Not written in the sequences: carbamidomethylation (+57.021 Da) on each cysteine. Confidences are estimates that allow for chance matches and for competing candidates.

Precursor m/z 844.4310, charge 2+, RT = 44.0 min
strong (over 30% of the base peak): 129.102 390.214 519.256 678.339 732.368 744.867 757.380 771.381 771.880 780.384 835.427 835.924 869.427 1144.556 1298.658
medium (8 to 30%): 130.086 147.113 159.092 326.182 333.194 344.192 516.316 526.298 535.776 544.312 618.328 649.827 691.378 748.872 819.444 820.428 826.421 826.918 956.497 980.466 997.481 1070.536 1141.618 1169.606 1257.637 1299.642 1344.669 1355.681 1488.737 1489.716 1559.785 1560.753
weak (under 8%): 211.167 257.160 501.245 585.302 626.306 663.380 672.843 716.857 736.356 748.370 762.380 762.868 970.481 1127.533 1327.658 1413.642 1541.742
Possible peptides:
1. KAGSSIFQHNVEGWK [almost certain, 99%]
From protein: CMP-N-acetylneuraminate-poly-alpha-2,8-sialyltransferase (ST8SIA4, Q92187); Protein positions: 58-72; Protein's organism: Homo sapiens; Observed mass: 1686.847 Da; Stretches of unproven order: none
Fragment annotation: 147.113 = y1, 333.194 = y2, 390.214 = y3, 519.256 = y4, 618.328 = y5, 732.368 = y6, 869.427 = y7, 997.481 = y8, 1144.556 = y9, 1257.637 = y10, 1344.669 = y11, 672.843 = y11++, 1488.737 = y13, 744.867 = y13++, 1559.785 = y14, 780.384 = y14++, 257.160 = b3, 344.192 = b4, 544.312 = b6, 691.378 = b7, 819.444 = b8, 956.497 = b9, 1070.536 = b10, 535.776 = b10++, 1169.606 = b11, 585.302 = b11++, 1298.658 = b12, 649.827 = b12++, 1355.681 = b13, 678.339 = b13++, 1541.742 = b14, 771.381 = b14++, 129.102 = y1-H2O, 130.086 = y1-NH3, 501.245 = y4-H2O, 980.466 = y8-NH3, 1127.533 = y9-NH3, 1327.658 = y11-NH3, 736.356 = y13-NH3++, 771.880 = y14-NH3++, 326.182 = b4-H2O, 526.298 = b6-H2O, 762.380 = b14-H2O++, 762.868 = b14-NH3++, 516.316 = a6, 663.380 = a7, 1141.618 = a11, 835.427 = p-H2O++, 835.924 = p-NH3++, 159.092 = Imm-W

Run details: Sample species: Homo sapiens. Proteolysis: trypsin. Fragmentation technique: HCD.